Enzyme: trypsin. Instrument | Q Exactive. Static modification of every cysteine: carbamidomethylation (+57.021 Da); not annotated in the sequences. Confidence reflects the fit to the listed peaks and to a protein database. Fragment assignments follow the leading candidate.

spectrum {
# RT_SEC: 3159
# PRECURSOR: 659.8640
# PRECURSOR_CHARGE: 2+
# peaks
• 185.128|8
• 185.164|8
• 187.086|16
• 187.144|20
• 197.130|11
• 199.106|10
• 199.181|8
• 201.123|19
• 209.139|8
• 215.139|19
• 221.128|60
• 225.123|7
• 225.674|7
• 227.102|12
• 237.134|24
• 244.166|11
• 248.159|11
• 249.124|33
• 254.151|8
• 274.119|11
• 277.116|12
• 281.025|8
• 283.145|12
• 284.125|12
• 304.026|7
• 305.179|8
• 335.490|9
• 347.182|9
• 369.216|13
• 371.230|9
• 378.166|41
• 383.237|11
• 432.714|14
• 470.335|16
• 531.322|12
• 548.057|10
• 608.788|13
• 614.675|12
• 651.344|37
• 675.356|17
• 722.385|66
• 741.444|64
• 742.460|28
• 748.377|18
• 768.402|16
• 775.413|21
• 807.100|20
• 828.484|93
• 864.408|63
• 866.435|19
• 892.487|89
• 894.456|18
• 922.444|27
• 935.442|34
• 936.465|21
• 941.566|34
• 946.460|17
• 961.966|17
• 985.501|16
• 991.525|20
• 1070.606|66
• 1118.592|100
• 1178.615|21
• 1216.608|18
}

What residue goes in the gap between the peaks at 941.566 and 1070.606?
Taking the difference yields 129.040, in agreement with glutamate (E), residue mass 129.043.

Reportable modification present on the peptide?
The answer is no.

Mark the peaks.
- 470.335: y4
- 371.230: y7²⁺ +PSS
- 828.484: y8 +S
- 941.566: y9 +I
- 1070.606: y10 +E
- 249.124: b2 +TF
- 378.166: b3 +E
- 946.460: b9
- 221.128: a2

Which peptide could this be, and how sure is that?
* TFEISPSSPIIK (near certain, 99%)
Probable second peptide in the scan: LSPEGIAIYAER, 2+, precursor 659.85. Ions: b2 201.123, y5 651.344, y6 722.385, y8 892.487, y10 1118.592